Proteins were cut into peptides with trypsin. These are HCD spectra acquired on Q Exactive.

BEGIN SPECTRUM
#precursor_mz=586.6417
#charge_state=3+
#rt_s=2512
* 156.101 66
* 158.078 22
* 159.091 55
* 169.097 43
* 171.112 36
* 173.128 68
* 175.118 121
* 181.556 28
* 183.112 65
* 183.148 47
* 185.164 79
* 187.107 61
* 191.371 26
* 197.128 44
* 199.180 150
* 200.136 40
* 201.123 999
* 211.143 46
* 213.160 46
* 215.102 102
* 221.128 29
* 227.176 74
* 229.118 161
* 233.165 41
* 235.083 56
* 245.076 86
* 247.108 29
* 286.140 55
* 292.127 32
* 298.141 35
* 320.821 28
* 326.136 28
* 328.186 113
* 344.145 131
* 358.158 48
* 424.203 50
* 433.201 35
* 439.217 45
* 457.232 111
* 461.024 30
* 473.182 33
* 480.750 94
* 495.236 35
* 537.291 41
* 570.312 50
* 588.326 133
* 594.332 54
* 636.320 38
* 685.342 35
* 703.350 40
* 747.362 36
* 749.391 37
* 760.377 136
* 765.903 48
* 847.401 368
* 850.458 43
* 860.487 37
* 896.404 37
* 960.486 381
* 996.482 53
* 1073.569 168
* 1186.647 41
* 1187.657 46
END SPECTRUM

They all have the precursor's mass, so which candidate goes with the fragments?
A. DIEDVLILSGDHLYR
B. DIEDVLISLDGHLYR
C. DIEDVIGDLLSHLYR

Option: A; peptide: DIEDVLILSGDHLYR.

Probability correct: 0.99
Assignments: 175.118 = y1, 588.326 = y4, 703.350 = y5, 760.377 = y6, 847.401 = y7, 424.203 = y7^2+, 960.486 = y8, 480.750 = y8^2+, 1073.569 = y9, 537.291 = y9^2+, 1186.647 = y10, 229.118 = b2, 358.158 = b3, 473.182 = b4, 685.342 = b6, 570.312 = y4-18, 201.123 = a2, 185.164 = internal-VL-28, 187.107 = internal-DV-28, 199.180 = internal-LI-28, 213.160 = internal-VL, 215.102 = internal-DV, 227.176 = internal-LI, 245.076 = internal-ED, 328.186 = internal-DVL, 344.145 = internal-EDV, 1187.657 = y10 M+1